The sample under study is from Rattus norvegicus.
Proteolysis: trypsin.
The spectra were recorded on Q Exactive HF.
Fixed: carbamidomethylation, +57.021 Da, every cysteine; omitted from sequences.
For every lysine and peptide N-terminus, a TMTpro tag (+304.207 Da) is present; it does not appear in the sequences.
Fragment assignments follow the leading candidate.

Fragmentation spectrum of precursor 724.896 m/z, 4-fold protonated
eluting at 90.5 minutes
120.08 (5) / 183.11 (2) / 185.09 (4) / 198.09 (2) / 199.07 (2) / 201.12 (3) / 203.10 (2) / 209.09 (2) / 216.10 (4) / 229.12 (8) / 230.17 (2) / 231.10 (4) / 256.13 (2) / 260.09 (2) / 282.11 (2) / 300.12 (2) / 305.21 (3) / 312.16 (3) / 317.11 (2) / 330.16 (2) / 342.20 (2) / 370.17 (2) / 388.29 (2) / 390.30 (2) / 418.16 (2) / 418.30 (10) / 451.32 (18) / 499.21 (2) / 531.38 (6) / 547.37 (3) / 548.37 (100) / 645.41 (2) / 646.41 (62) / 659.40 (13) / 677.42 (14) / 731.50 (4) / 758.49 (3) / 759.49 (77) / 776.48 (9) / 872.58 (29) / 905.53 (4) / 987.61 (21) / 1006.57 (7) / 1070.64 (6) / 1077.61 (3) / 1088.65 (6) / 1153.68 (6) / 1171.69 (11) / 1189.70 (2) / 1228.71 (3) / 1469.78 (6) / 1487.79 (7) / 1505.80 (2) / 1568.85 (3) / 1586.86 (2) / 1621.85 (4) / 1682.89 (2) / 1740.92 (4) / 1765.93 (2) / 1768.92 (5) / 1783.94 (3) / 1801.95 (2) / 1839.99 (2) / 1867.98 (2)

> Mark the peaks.
451.32 y1 | 548.37 y2 | 677.42 y3 | 776.48 y4 | 905.53 y5 | 1006.57 y6 | 1077.61 y7 | 418.30 b1 | 531.38 b2 | 646.41 b3 | 759.49 b4 | 872.58 b5 | 987.61 b6 | 1088.65 b7 | 1189.70 b8 | 1505.80 b12 | 659.40 y3-18 | 1070.64 b7-18 | 1171.69 b8-18 | 1228.71 b9-18 | 1487.79 b12-18 | 1586.86 b13-18 | 1801.95 b15-18 | 390.30 a1 | 731.50 a4 | 185.09 internal TT-18 | 198.09 internal NT-18 | 201.12 internal ID-28 | 203.10 internal TT | 216.10 internal NT | 229.12 internal ID | 231.10 internal TE | 260.09 internal SGD | 312.16 internal IDT-18 | 317.11 internal GSGD | 330.16 internal IDT | 342.20 internal IDI | 305.21 whole tag

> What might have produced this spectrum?
IIDIIDTTGSGDVNTATEVEPK
ID confidence: 99%

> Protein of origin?
Tripeptidyl-peptidase 2 (Tpp2, Q64560), residues 64 to 85.

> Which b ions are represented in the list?
b1, b2, b3, b4, b5, b6, b7, b8 and b12.

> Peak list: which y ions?
y1, y2, y3, y4, y5, y6 and y7.